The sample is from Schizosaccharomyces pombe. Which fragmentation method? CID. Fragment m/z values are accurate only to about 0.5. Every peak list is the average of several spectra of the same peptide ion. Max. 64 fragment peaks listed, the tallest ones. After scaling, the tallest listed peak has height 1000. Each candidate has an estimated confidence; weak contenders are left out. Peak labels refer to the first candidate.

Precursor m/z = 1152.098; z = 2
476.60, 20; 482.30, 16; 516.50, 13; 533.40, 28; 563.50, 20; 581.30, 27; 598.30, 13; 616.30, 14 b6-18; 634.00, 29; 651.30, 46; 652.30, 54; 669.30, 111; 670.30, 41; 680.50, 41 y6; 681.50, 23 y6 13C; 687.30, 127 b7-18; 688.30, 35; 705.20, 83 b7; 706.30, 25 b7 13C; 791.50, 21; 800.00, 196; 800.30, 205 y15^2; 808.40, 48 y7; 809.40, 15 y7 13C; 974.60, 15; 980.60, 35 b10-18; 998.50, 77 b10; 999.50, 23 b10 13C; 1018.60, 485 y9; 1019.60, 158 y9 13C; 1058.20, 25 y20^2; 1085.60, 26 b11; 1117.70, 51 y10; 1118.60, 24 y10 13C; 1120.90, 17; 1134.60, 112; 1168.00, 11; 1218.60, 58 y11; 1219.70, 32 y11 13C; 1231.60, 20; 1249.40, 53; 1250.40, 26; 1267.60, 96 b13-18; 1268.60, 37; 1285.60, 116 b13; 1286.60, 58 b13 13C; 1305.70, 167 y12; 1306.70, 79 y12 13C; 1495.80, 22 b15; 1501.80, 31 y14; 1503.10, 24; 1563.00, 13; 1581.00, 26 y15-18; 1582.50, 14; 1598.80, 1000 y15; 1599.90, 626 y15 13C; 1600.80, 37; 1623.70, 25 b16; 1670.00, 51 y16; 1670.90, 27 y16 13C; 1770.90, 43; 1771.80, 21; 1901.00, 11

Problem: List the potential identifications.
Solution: STSQETAPPVSTVPIQFGSITR - 0.99

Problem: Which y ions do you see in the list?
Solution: y6, y7, y9, y10, y11, y12, y14, y15, y16 and y20.

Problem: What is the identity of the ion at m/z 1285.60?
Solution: The m/z 1285.60 peak is b13, meaning the first 13 residues (STSQETAPPVSTV), charge 1+.

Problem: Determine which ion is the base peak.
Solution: The peak at m/z 1598.80 is assigned to y15, which represents the last 15 residues (PPVSTVPIQFGSITR), charge 1+.